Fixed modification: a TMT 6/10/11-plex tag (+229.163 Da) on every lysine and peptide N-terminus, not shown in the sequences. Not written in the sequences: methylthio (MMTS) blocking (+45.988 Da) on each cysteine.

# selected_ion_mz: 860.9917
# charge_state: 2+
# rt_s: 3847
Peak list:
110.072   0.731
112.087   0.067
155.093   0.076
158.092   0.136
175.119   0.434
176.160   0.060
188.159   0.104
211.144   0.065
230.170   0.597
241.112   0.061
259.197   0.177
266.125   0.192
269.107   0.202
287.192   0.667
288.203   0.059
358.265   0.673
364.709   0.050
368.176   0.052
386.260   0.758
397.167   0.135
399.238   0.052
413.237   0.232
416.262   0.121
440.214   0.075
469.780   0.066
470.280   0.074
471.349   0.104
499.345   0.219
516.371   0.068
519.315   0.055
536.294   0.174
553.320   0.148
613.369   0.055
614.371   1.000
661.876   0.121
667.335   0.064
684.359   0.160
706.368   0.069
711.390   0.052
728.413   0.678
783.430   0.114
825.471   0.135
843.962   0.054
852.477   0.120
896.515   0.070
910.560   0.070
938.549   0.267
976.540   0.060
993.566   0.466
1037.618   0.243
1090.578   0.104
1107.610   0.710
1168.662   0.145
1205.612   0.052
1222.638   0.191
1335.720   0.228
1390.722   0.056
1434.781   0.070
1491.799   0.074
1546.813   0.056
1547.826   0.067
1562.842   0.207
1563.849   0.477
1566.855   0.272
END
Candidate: GVIDNPLVMHQLR
Conf.: near certain, 99%
Elemental formula: C73[13C]4H130N21[15N]O20S; Monoisotopic mass: 1719.9657 Da; Mass error: +1.8 ppm; Intensity explained: 83%; Observed mass: 1719.969 Da; Termini: one end was not made by the enzyme
Annotated peaks: y1 at 175.119, y2 at 288.203, y3 at 416.262, y4 at 553.320, y5 at 684.359, y6 at 783.430, y7 at 896.515, y8 at 993.566, y9 at 1107.610, y10 at 1222.638, y11 at 1335.720, y12 at 1434.781, b1 at 287.192, b2 at 386.260, b3 at 499.345, b4 at 614.371, b5 at 728.413, b6 at 825.471, b7 at 938.549, b8 at 1037.618, b9 at 1168.662, y1-NH3 at 158.092, y3-NH3 at 399.238, y4-NH3 at 536.294, y5-NH3 at 667.335, y8-NH3 at 976.540, y9-NH3 at 1090.578, y10-NH3 at 1205.612, b5-NH3 at 711.390, a1 at 259.197, a2 at 358.265, a3 at 471.349, a7 at 910.560, parent-NH3++ at 852.477, internal-PL at 211.144, internal-MH-CO at 241.112, internal-HQ at 266.125, internal-MH at 269.107, internal-VMH at 368.176, internal-MHQ at 397.167, internal-IDNP at 440.214, internal-PLVMHQ at 706.368, immonium H at 110.072, immonium R-NH3 at 112.087, intact tag at 230.170

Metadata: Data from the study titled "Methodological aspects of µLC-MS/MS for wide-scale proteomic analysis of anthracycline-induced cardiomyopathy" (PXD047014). In terms of species, the sample is from Oryctolagus cuniculus. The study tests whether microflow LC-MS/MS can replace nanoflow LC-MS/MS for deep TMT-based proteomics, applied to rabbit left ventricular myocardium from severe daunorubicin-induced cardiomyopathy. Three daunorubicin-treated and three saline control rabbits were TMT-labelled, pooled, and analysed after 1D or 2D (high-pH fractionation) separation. Sample details: strain: New Zealand White; material: left ventricular myocardium; tmt channels: daunorubicin-treated and saline control, 3 animals each. Proteolytic enzyme: trypsin. Precursors were fragmented using HCD; instrument: Q Exactive.